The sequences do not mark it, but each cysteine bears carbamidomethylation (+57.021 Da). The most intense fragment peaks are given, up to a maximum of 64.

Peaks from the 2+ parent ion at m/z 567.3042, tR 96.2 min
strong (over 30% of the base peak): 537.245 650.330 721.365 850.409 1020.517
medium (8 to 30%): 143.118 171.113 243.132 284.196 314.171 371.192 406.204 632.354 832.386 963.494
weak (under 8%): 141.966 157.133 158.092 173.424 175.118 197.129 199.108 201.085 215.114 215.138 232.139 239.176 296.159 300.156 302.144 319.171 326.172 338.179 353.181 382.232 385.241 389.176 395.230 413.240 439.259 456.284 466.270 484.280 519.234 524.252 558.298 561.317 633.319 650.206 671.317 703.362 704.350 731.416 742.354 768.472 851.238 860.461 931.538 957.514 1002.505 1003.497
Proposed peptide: LGLEALMSSGR 99%
Chemical formula: C47H84N14O16S
Calculated monoisotopic mass: 1132.5910 Da
Precursor mass error: +2.5 ppm
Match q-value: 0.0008
Taxon: Homo sapiens
Specificity: one end was not made by the enzyme
Residues whose order the peaks leave open: none
Assigned peaks: 721.365 -> y7, 850.409 -> y8, 650.330 -> y6, 537.245 -> y5, 1020.517 -> y10, 406.204 -> y4, 171.113 -> b2, 284.196 -> b3, 963.494 -> y9, 143.118 -> a2, 371.192 -> internal GLEA, 314.171 -> internal LEA, 243.132 -> internal LE, 484.280 -> b5, 300.156 -> internal GLE, 319.171 -> y3, 175.118 -> y1, 389.176 -> y4-NH3, 215.138 -> internal LE-CO, 456.284 -> a5, 1003.497 -> y10-NH3, 703.362 -> y7-H2O, 158.092 -> y1-NH3, 413.240 -> b4, 519.234 -> y5-H2O, 1002.505 -> y10-H2O, 296.159 -> internal LEA-H2O, 466.270 -> b5-H2O, 395.230 -> b4-H2O, 558.298 -> precursor-H2O++, 232.139 -> y2, 302.144 -> y3-NH3, 215.114 -> y2-NH3, 201.085 -> internal EA

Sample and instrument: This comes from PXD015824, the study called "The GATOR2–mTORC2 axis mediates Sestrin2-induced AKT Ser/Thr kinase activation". The sample is from Homo sapiens. Proteolytic enzyme: trypsin. Setup: Orbitrap Fusion, HCD.